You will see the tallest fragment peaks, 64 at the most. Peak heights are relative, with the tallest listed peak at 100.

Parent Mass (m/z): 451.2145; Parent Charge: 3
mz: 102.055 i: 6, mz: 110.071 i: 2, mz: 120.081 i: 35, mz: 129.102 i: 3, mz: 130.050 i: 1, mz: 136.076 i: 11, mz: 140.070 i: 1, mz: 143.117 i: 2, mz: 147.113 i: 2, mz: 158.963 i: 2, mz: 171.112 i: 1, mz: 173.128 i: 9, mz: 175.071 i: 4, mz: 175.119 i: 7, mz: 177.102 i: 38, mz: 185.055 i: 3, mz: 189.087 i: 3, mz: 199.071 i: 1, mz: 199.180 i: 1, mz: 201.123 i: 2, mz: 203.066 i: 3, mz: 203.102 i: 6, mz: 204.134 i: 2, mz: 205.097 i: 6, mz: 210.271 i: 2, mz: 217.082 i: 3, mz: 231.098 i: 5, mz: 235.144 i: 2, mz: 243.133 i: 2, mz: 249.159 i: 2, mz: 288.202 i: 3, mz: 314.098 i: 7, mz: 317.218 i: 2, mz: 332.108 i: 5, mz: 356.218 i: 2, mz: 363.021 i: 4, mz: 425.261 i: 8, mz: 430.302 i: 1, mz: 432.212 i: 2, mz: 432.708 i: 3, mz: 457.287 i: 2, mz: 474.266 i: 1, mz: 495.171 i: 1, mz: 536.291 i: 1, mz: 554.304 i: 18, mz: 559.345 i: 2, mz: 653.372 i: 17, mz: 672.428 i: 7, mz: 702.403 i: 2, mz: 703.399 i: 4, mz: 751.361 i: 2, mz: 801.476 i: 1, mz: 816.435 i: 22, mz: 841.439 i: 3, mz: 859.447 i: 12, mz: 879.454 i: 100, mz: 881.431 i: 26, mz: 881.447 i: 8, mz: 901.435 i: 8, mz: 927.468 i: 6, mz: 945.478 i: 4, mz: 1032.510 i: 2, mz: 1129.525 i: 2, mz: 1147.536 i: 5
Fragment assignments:
| m/z | ion |
|---|---|
| 175.119 | y1 +R |
| 288.202 | y2 +L |
| 425.261 | y3 +H |
| 554.304 | y4 +E |
| 653.372 | y5 +V |
| 816.435 | y6 +Y |
| 945.478 | y7 +E |
| 1032.510 | y8 +S |
| 1147.536 | y9 +D |
| 205.097 | b2 +GF |
| 536.291 | y4-H2O |
| 927.468 | y7-H2O |
| 1129.525 | y9-H2O |
| 177.102 | a2 |
| 175.071 | internal DS-CO |
| 185.055 | internal DS-H2O |
| 189.087 | internal SE-CO |
| 199.071 | internal SE-H2O |
| 203.066 | internal DS |
| 217.082 | internal SE |
| 314.098 | internal DSE-H2O |
| 332.108 | internal DSE |
| 495.171 | internal DSEY |
| 102.055 | imm E |
| 110.071 | imm H |
| 120.081 | imm F |
| 136.076 | imm Y |
Leading candidate: GFDSEYVEHLR (0.99)
Elemental formula: C60H86N16O20
Matched intensity: 48%
Cleavages seen: 9 of 10
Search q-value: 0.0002
Source protein: Uncharacterized protein (NCAV_0372, A0A2K5APK0)
Measured neutral mass: 1350.622 Da

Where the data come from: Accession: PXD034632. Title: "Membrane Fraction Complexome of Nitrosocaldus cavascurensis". The sample was sourced from Candidatus Nitrosocaldus cavascurensis. Recorded for this sample: material: cell membrane fraction; medium: freshwater medium with 1 mM ammonium chloride and 1 mM pyruvate; setting: bioreactor batch culture at 68 °C, pH 7.0; extract: n-dodecyl-beta-D-maltoside solubilized membrane proteins, blue-native PAGE gel bands. Protease: trypsin. Measured on Q Exactive HF. Fragment m/z values are singly charged equivalents where a charge could be assigned, and as recorded otherwise.